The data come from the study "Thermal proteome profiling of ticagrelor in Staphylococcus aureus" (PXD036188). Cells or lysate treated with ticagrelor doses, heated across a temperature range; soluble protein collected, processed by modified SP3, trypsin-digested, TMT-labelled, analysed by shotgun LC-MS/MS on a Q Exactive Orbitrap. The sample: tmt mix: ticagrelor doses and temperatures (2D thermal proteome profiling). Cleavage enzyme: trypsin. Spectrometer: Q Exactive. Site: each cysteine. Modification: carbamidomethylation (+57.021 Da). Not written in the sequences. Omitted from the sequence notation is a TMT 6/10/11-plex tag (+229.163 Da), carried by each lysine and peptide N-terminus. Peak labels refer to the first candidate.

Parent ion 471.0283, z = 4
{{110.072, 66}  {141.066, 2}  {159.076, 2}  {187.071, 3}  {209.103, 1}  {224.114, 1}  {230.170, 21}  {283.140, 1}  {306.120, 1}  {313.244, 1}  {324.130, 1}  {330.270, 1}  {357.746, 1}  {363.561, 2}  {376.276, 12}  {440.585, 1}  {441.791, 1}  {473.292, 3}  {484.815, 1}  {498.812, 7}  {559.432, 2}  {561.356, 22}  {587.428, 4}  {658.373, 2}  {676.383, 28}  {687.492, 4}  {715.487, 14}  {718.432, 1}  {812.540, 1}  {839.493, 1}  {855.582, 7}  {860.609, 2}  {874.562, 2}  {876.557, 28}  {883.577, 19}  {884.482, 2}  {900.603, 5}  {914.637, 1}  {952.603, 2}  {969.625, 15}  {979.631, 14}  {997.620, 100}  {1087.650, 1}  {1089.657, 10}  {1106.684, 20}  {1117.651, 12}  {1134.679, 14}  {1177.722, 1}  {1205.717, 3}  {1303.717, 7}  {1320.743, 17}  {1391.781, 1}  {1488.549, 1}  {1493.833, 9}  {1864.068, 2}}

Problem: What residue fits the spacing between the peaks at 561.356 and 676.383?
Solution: The match is aspartate (D): gap 115.027, residue mass 115.027.

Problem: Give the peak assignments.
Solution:
- y1, 376.276
- y3, 561.356
- y4, 676.383
- y6, 884.482
- b1, 587.428
- b2, 715.487
- b3, 812.540
- b4, 883.577
- b5, 997.620
- b6, 1134.679
- b7, 1205.717
- b8, 1320.743
- b9, 1391.781
- y2-NH3, 473.292
- y4-H2O, 658.373
- b6-NH3, 1117.651
- b8-NH3, 1303.717
- a1, 559.432
- a2, 687.492
- a4, 855.582
- a5, 969.625
- a6, 1106.684
- a7, 1177.722
- int. AD-CO, 159.076
- int. AD, 187.071
- int. HA, 209.103
- int. PAN, 283.140
- int. HAD, 324.130
- immonium H, 110.072
- whole tag, 230.170

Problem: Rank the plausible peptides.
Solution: {"KQPANHADANK": "99%"}

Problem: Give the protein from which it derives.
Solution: Immunoglobulin G-binding protein A (spa, P38507), residues 460 to 470; the same sequence is also encoded elsewhere (other genes: 9).

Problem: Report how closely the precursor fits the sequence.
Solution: Theoretical m/z 471.0282; mass error +0.2 ppm.

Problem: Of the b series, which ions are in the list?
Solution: b1, b2, b3, b4, b5, b6, b7, b8 and b9.